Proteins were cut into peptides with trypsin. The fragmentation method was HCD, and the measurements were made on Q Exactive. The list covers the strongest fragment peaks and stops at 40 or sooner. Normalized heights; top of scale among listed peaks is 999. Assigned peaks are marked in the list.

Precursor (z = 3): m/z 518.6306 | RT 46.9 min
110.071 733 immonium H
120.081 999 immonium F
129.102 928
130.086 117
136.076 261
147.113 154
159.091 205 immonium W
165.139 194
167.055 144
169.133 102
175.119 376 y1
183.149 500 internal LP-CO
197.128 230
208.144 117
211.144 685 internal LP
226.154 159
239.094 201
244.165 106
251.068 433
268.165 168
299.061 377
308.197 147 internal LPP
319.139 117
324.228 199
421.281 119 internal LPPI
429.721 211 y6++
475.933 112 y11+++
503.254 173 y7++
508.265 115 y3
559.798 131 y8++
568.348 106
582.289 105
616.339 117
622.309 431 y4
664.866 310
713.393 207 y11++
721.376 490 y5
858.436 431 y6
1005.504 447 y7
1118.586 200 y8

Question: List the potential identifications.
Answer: KLPPIFHVNWFR
Conf.: 0.95
Runners-up: -